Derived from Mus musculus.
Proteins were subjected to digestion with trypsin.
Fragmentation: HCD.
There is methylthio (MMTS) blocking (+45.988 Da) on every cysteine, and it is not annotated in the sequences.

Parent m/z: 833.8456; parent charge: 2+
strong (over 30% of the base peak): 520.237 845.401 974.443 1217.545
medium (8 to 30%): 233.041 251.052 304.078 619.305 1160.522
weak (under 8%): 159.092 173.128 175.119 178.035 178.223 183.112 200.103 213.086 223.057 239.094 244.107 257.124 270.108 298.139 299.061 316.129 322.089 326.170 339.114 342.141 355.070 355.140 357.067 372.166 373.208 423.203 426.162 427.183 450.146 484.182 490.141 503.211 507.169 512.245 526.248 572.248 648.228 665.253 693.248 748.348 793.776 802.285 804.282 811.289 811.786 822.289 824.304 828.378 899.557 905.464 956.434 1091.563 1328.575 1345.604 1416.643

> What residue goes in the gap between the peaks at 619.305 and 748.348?
A residue mass of 129.043, that of glutamate (E), matches the observed gap of 129.043.

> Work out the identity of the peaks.
845.401: y(7), 1217.545: y(10), 974.443: y(8), 520.237: y(4), 1160.522: y(9), 619.305: y(5), 233.041: b(2)-H2O, 251.052: b(2), 304.078: b(3)-H2O, 175.119: y(1), 159.092: immonium W, 503.211: y(4)-NH3, 200.103: AQ internal, 223.057: a(2), 1345.604: y(11), 956.434: y(8)-H2O, 822.289: b(7), 450.146: b(4), 1328.575: y(11)-NH3, 326.170: PEV internal, 507.169: b(5), 665.253: a(6), 244.107: GW internal, 1416.643: y(12), 257.124: AQG internal, 828.378: y(7)-NH3, 693.248: b(6), 748.348: y(6), 423.203: y(7)^2, 572.248: y(9)-NH3^2, 804.282: b(7)-H2O, 372.166: QGW internal, 322.089: b(3), 316.129: WE internal, 490.141: b(5)-NH3

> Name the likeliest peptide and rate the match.
CTAQGWEPEVPCVR (0.99)

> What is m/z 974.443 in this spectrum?
The ion at m/z 974.443 is y(8), corresponding to the last 8 residues (EPEVPCVR), charge 1+.

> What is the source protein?
Complement factor H (Cfh, P06909), residues 374 to 387; it is shared, with other genes numbering 1.

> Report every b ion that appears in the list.
b2, b3, b4, b5, b6 and b7.

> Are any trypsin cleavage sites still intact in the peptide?
No.